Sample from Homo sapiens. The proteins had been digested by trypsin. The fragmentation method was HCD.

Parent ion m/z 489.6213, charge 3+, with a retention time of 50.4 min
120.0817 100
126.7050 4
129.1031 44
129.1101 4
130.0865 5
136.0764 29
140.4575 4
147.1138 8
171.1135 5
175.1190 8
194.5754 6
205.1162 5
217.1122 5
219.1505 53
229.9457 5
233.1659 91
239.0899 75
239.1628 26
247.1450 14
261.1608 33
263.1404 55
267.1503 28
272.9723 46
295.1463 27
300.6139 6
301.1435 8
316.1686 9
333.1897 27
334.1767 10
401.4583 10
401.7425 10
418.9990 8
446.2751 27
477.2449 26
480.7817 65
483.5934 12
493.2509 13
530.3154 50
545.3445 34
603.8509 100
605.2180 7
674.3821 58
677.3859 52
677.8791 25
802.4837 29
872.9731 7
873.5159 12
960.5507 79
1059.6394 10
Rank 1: IFFVSAKEVLSAR
Reliability: 0.99
Close rivals: nothing close
Molecular formula: C69H111N17O18; Share of listed intensity explained: 67%; Backbone bonds with an ion: 11 of 12; Neutral mass: 1465.842 Da
Peak identities: 120.0817 immonium F, 175.1190 y1, 219.1505 internal FV-CO, 233.1659 a2, 247.1450 internal FV, 261.1608 b2, 267.1503 internal FF-CO, 295.1463 internal FF, 316.1686 y3-NH3, 333.1897 y3, 334.1767 internal FVS, 401.7425 y7^2, 446.2751 y4, 480.7817 y9^2, 530.3154 y10^2, 545.3445 y5, 603.8509 y11^2, 674.3821 y6, 677.3859 y12^2, 802.4837 y7, 873.5159 y8, 960.5507 y9